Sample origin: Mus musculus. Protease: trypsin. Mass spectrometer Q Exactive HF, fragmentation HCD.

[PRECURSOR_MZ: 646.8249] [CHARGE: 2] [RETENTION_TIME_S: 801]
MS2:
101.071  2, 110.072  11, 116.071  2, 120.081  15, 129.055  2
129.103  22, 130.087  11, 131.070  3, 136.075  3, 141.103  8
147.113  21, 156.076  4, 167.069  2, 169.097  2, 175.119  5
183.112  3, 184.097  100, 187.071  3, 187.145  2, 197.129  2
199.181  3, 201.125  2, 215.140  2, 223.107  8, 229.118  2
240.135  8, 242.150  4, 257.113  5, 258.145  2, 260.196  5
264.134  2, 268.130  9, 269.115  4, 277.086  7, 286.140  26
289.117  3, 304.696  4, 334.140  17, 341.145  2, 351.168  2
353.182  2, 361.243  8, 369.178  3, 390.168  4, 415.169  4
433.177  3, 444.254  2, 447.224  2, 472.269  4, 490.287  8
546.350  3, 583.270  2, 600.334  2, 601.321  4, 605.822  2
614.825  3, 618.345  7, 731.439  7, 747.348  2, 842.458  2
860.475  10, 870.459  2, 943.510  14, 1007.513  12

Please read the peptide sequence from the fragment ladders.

Converting the precursor at m/z 646.8249 (2+) to neutral mass gives 1291.635 Da.

With water plus a proton (19.018) as the starting point, the y ladder from the C-terminus reads:
y1 147.113: +128.095 = K
y2 260.196: +113.083 = L/I
y3 361.243: +101.047 = T
y4 490.287: +129.044 = E
y5 618.345: +128.058 = Q
y6 731.439: +113.094 = L/I
y7 860.475: +129.036 = E
y8 1007.513: +147.038 = M(+15.99)
Between the last y ion and the whole peptide (MH+): 285.13 = a gap (could be E + R, or V + W, in either order)

From the N-terminus, the b series, with one proton (1.007) as its origin:
b2 286.140: +285.133 = a gap (could be E + R, or V + W, in either order)
b3 433.177: +147.037 = M(+15.99)

What the steps support is <gap 285.133>M(ox)ELQETLK; they leave the rest open. L stands for leucine or isoleucine, which have the same mass.

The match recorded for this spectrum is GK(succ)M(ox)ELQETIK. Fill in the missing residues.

GK(succ) accounts for the 285.133 gap (calc. 285.132).
Its calculated mass is 1291.633 Da, and the precursor gives 1291.635.

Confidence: 99%
Identified fragments: 286.140 [b2], 129.103 [y1-H2O], 147.113 [y1], 943.510 [y8-CH4SO], 1007.513 [y8], 130.087 [y1-NH3], 860.475 [y7], 268.130 [b2-H2O], 490.287 [y4], 361.243 [y3], 618.345 [y5], 731.439 [y6], 260.196 [y2], 601.321 [y5-NH3], 390.168 [M(ox)EL internal], 269.115 [b2-NH3], 415.169 [b3-H2O], 433.177 [b3], 614.825 [p-CH4SO^2+], 369.178 [b3-CH4SO], 101.071 [Q immonium], 842.458 [y7-H2O], 258.145 [a2], 600.334 [y5-H2O]